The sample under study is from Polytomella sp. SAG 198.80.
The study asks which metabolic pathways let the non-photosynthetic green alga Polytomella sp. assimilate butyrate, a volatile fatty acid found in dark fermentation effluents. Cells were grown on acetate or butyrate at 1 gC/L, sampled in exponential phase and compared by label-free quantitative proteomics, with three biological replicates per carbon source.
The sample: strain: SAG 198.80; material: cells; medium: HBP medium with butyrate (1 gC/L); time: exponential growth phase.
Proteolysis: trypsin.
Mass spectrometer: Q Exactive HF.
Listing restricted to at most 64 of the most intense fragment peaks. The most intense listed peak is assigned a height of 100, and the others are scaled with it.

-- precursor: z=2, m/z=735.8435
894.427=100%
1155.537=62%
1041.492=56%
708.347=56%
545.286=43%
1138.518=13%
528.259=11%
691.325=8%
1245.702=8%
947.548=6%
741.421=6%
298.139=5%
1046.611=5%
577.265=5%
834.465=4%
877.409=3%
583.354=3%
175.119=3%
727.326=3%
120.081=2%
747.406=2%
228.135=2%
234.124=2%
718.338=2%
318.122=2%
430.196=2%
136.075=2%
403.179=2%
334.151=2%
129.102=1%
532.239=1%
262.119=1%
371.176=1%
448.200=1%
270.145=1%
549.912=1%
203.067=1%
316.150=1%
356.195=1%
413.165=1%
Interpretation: DSINFWYPLC[+57.0215]R
P(correct): 99%
PTMs: carbamidomethylation on C10; Calculated monoisotopic mass: 1469.6762 Da; Error: -2.5 ppm; Share of listed intensity explained: 90%; Backbone bonds with an ion: 7 of 10; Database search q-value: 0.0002; Protein: Carboxypeptidase (PPAR00522_LOCUS15731, A0A6U0XED1); Residues: 245-255
Identified fragments: 894.427 [y6], 1155.537 [y8], 1041.492 [y7], 708.347 [y5], 545.286 [y4], 1138.518 [y8-17], 528.259 [y4-17], 691.325 [y5-17], 298.139 [b3-18], 577.265 [b5], 877.409 [y6-17], 175.119 [y1], 727.326 [parent-17(2+)], 120.081 [imm. F], 228.135 [int IN], 234.124 [int NF-28], 318.122 [y2-17], 430.196 [b4], 136.075 [imm. Y], 262.119 [int NF], 371.176 [int PLC[+57.0215]], 448.200 [int NFW], 203.067 [b2], 316.150 [b3], 413.165 [b4-17]